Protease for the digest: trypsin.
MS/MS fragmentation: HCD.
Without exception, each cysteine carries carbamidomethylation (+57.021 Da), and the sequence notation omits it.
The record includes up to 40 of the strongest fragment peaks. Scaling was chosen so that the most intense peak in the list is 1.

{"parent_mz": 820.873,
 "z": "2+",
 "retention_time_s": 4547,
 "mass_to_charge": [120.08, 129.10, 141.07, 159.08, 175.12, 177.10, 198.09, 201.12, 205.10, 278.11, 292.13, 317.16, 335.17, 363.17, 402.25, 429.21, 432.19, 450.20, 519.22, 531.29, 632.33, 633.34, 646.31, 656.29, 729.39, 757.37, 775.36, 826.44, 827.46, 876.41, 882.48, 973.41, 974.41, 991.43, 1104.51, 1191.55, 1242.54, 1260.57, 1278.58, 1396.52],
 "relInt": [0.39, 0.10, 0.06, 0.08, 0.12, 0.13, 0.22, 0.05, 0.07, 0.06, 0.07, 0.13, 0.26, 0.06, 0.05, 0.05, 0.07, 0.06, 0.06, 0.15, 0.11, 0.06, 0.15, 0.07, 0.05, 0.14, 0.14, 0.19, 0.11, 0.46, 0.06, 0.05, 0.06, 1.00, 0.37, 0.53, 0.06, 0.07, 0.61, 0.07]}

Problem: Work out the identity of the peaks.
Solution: 991.43 is y8, 1278.58 is y11, 1191.55 is y10, 876.41 is y7, 120.08 is imm. F, 1104.51 is y9, 335.17 is a4, 198.09 is b3-H2O, 531.29 is y4, 646.31 is y5, 775.36 is y6, 177.10 is internal-GF-CO, 175.12 is y1, 159.08 is b2, 432.19 is b5-H2O, 205.10 is internal-GF, 292.13 is internal-GFS, 1260.57 is y11-H2O, 141.07 is b2-H2O, 363.17 is b4, 974.41 is y8-NH3, 519.22 is b6-H2O, 450.20 is b5, 402.25 is y3, 201.12 is internal-SI

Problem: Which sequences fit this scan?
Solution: GTGFSSIDTEDENLR
Probability correct: 99%
Other possibilities: none in contention

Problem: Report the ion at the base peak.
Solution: The signal at m/z 991.43 is annotated y8: the last 8 residues (DTEDENLR), charge 1+.

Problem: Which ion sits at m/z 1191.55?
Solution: Ion y10 is the peak at m/z 1191.55: the last 10 residues (SIDTEDENLR), charge 1+.

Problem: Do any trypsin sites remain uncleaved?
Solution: It has none.